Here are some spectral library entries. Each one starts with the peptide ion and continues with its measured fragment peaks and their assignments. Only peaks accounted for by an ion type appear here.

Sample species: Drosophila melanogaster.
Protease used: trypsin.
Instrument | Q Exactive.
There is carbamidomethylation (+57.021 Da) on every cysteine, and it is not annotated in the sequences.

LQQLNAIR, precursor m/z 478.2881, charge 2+
- 84.045	63 = imm. Q-NH3
- 86.097	999 = imm. L/I
- 101.071	90 = imm. Q
- 175.119	162 = y1
- 214.154	48 = a2
- 225.123	162 = b2-NH3
- 242.149	335 = b2
- 257.124	29 = QQ internal
- 288.202	63 = y2
- 299.170	24 = LNA internal
- 353.180	26 = b3-NH3
- 359.238	78 = y3
- 370.207	65 = b3
- 427.231	17 = QLNA internal
- 456.259	38 = y4-NH3
- 473.282	217 = y4
- 569.338	11 = y5-NH3
- 586.366	270 = y5
- 697.396	67 = y6-NH3
- 714.424	628 = y6
- 825.457	93 = y7-NH3
- 842.481	29 = y7
Confidence: 0.99

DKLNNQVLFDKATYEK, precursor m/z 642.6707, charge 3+
- 136.076	335 = imm. Y
- 147.113	657 = y1
- 226.119	801 = b2-H2O
- 227.102	68 = b2-NH3
- 244.129	540 = b2
- 258.144	166 = y2-H2O
- 276.155	170 = y2
- 293.152	64 = b5²⁺
- 339.202	266 = b3-H2O
- 357.179	63 = b6²⁺
- 361.690	58 = y6-NH3²⁺
- 370.202	68 = y6²⁺
- 439.218	179 = y3
- 501.249	161 = y8²⁺
- 540.262	227 = y4
- 557.791	224 = y9²⁺
- 585.298	72 = b5
- 611.302	389 = y5
- 636.993	167 = p-NH3³⁺
- 696.332	213 = b6-NH3
- 713.352	273 = b6
- 728.377	221 = y12²⁺
- 739.398	396 = y6
- 785.399	150 = y13²⁺
- 812.421	274 = b7
- 833.428	73 = y14-NH3²⁺
- 841.945	357 = y14²⁺
- 842.440	499 = y14²⁺ iso1
- 854.428	538 = y7
- 925.509	133 = b8
- 983.486	57 = y8-H2O
- 1001.494	999 = y8
- 1114.581	871 = y9
- 1213.641	213 = y10
Confidence: 0.99

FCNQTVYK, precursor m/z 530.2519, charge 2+
- 74.061	25 = imm. T
- 84.081	212 = imm. K-NH3
- 87.056	31 = imm. N
- 101.071	24 = imm. Q
- 120.081	999 = imm. F
- 129.102	346 = y1-H2O
- 130.086	70 = y1-NH3
- 133.043	64 = imm. C(cam)
- 136.076	111 = imm. Y
- 147.113	229 = y1
- 183.113	26 = TV-H2O internal
- 201.123	127 = TV internal
- 243.109	62 = NQ internal
- 308.105	119 = b2
- 310.177	197 = y2
- 326.146	63 = NQT-H2O internal
- 344.158	35 = NQT internal
- 409.246	34 = y3
- 456.713	21 = y7²⁺
- 510.293	120 = y4
- 521.241	34 = p-H2O²⁺
- 638.352	23 = y5
- 752.396	235 = y6
- 912.427	163 = y7
Confidence: 0.99

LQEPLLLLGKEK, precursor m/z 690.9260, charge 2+
- 101.071	55 = imm. Q
- 102.055	126 = imm. E
- 129.102	499 = y1-H2O
- 130.086	212 = y1-NH3
- 147.113	320 = y1
- 214.156	52 = a2
- 225.123	239 = b2-NH3
- 242.150	881 = b2
- 371.192	325 = b3
- 451.220	52 = b4-NH3
- 461.272	182 = y4
- 505.834	139 = y9²⁺
- 561.350	144 = y10-H2O²⁺
- 574.357	169 = y5
- 625.877	44 = y11-NH3²⁺
- 687.438	171 = y6
- 800.523	72 = y7
- 913.610	52 = y8
- 1010.662	999 = y9
- 1121.695	135 = y10-H2O
- 1139.704	609 = y10
Confidence: 0.99

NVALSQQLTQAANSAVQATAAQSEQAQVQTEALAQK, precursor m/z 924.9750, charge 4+
- 258.144	157 = y2-NH3
- 275.171	160 = y2
- 285.155	705 = b3
- 315.164	271 = ATAA internal
- 346.208	483 = y3
- 372.187	168 = TQAA internal
- 381.213	149 = b4-NH3
- 398.238	402 = b4
- 459.290	326 = y4
- 530.328	360 = y5
- 613.330	187 = b6
- 659.379	311 = y6
- 724.370	153 = b7-NH3
- 741.385	274 = b7
- 757.384	144 = y14-NH3²⁺
- 760.421	548 = y7
- 837.443	134 = b8-NH3
- 854.469	396 = b8
- 870.466	179 = y8-H2O
- 871.451	310 = y8-NH3
- 872.449	345 = y8-NH3 iso1
- 888.478	999 = y8
- 942.480	190 = y18-H2O²⁺
- 955.516	142 = b9
- 987.548	738 = y9
- 1066.557	222 = b10-NH3
- 1083.574	193 = b10
- 1098.566	160 = y10-NH3
- 1115.601	621 = y10
- 1137.586	170 = b11-NH3
- 1154.614	294 = b11
- 1186.644	637 = y11
- 1225.650	198 = b12
- 1314.703	410 = y12
- 1339.705	160 = b13
- 1426.711	135 = b14
- 1443.742	175 = y13
- 1530.772	385 = y14
- 1658.821	208 = y15
- 1729.865	163 = y16
Confidence: 0.99

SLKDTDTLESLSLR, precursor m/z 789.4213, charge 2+
- 173.128	243 = a2
- 175.119	102 = y1
- 201.123	84 = b2
- 215.140	19 = TL internal
- 217.082	22 = DT internal
- 242.186	18 = LK internal
- 244.129	27 = KD internal
- 288.203	18 = y2
- 345.178	18 = KDT internal
- 375.235	72 = y3
- 426.234	22 = b4-H2O
- 444.244	198 = b4
- 460.206	100 = KDTD internal
- 488.319	23 = y4
- 545.295	68 = b5
- 575.352	171 = y5
- 642.312	19 = b6-H2O
- 660.322	65 = b6
- 680.356	99 = y12-H2O²⁺
- 689.364	648 = y12²⁺
- 704.391	172 = y6
- 761.372	24 = b7
- 780.418	137 = p-H2O²⁺
- 817.477	155 = y7
- 856.451	16 = b8-H2O
- 874.460	21 = b8
- 918.525	303 = y8
- 1003.497	47 = b9
- 1033.552	290 = y9
- 1116.597	44 = y10-H2O
- 1134.598	474 = y10
- 1231.626	83 = y11-H2O
- 1232.605	19 = y11-NH3
- 1249.628	999 = y11
- 1377.722	183 = y12
Confidence: 0.99